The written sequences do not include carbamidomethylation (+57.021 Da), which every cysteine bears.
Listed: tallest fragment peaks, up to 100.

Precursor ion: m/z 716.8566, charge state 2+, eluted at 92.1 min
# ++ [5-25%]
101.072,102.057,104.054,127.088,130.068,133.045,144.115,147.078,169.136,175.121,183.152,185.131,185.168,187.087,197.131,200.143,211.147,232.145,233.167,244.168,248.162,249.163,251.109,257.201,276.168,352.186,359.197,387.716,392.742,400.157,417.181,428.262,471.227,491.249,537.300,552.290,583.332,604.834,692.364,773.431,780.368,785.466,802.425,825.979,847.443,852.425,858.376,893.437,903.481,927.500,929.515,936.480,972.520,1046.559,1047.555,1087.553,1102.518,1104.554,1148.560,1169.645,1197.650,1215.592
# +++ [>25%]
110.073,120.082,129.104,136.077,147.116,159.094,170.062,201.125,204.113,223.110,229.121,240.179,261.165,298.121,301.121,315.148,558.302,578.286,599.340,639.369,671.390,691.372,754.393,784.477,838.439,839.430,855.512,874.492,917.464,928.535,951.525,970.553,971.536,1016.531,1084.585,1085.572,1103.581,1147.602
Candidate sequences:
  SSGNAVYDFFIGR	probable, 90%
Mods: none | Bond coverage: 6 of 12 | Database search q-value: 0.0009 | Protein: Delta(14)-sterol reductase LBR (LBR, Q14739) | Organism: Homo sapiens | Observed mass: 1431.699 Da
Fragment ions:
120.082,imm(F)
136.077,imm(Y)
147.078,a2
175.121,y1
232.145,y2
417.181,b5
639.369,y5
754.393,y6
917.464,y7
1016.531,y8

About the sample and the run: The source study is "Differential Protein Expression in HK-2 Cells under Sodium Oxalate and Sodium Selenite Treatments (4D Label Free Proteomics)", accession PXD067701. The material is from Homo sapiens. The protease here was trypsin. For these measurements the instrument was Q Exactive and fragmentation was done by HCD.